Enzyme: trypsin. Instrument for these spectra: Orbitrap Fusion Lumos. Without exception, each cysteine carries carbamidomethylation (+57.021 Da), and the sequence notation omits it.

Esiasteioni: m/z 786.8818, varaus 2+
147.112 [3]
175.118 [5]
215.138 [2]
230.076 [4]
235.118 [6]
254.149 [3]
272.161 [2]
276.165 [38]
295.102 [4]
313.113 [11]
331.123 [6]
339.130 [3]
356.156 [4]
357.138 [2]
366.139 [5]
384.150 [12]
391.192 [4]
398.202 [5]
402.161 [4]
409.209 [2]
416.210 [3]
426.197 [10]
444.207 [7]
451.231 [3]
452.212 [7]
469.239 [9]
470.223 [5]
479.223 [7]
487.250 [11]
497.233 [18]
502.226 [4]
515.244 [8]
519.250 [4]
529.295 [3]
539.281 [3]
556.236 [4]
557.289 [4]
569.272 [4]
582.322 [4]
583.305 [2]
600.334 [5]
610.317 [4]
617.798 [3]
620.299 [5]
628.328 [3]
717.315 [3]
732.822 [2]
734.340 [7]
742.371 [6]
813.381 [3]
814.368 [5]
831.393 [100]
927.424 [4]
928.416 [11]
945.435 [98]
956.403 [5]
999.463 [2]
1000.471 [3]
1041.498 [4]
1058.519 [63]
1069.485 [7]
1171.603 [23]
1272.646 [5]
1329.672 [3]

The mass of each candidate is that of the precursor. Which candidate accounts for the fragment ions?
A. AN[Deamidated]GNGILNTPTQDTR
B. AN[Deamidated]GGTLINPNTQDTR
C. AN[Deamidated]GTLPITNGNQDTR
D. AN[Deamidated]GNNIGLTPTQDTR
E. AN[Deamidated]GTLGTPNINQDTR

B = AN[Deamidated]GGTLINPNTQDTR. Match counts for b and y ions: 6 for A, 16 for B, 5 for C, 6 for D and 7 for E.

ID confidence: confident
Assigned peaks: y(1) +R at 175.12; y(2) +T at 276.17; y(3) +D at 391.19; y(4) +Q at 519.25; y(5) +T at 620.30; y(6) +N at 734.34; y(7) +P at 831.39; y(8) +N at 945.44; y(9) +I at 1058.52; y(10) +L at 1171.60; y(11) +T at 1272.65; y(12) +G at 1329.67; b(5) at 402.16; b(6) +L at 515.24; b(7) +I at 628.33; b(8) +N at 742.37; y(4)-NH3 at 502.23; y(6)-NH3 at 717.32; y(7)-H2O at 813.38; y(7)-NH3 at 814.37; y(8)-H2O at 927.42; y(8)-NH3 at 928.42; y(9)-NH3 at 1041.50; b(5)-H2O at 384.15; b(6)-H2O at 497.23; b(7)-H2O at 610.32; a(6) at 487.25; a(7) at 600.33; int TL at 215.14; int N[Deamidated]GG at 230.08; int GTL-H2O at 254.15; int GTL at 272.16; int N[Deamidated]GGT at 331.12; int PNTQD at 556.24